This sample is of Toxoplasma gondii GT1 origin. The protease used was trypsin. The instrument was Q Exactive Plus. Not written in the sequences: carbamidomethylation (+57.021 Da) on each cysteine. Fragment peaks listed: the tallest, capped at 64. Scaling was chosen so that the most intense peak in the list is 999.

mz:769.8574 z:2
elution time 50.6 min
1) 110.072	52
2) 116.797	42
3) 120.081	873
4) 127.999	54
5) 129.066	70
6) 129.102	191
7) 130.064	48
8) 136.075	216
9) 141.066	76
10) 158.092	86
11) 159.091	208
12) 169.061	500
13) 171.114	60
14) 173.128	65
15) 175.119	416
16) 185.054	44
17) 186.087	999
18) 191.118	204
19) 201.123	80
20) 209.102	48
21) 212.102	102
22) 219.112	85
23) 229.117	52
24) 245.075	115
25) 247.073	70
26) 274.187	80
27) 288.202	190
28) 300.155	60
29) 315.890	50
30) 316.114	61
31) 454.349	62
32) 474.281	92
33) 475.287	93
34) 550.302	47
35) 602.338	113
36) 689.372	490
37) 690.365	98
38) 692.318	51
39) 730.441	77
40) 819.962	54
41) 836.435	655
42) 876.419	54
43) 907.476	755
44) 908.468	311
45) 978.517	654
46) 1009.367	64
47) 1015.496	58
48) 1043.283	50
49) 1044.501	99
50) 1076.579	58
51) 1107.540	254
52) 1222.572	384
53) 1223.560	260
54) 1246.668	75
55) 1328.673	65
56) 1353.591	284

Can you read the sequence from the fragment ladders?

The neutral mass calculated from the precursor m/z 769.8574 and charge 2+ is 1537.700 Da.

We read the y series from the C-terminus, starting from water plus a proton (19.018):
y1 175.119: +156.101 = R
y2 288.202: +113.083 = L/I
y3 474.281: +186.079 = W
y4 602.338: +128.057 = Q
y5 689.372: +87.034 = S
y6 836.435: +147.063 = F
y7 907.476: +71.041 = A
y8 978.517: +71.041 = A
y10 1222.572: +244.055 = tentatively D + E, order unknown
Subtracting the last y ion from MH+: 316.14 = tentatively C(+57.02) + R, order unknown

So far the sequence reads [316.14 Da][244.055 Da]AAFSQWLR, with masses in place of the unread parts. Any L could be I.

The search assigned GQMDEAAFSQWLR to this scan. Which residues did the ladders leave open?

316.14 Da is GQM, whose residues add up to 316.121.
244.055 Da is DE, whose residues add up to 244.070.
Calculated mass 1537.698 Da; observed 1537.700 Da.

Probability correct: 99%
What each peak is: {"imm F": 120.081, "a2": 158.092, "imm W": 159.091, "b2-17": 169.061, "y1": 175.119, "b2": 186.087, "internal AF-28": 191.118, "internal AF": 219.112, "internal DE": 245.075, "internal MD": 247.073, "y2": 288.202, "internal DEA": 316.114, "y3": 474.281, "y4": 602.338, "y5": 689.372, "y6": 836.435, "y7": 907.476, "y8": 978.517, "y10": 1222.572}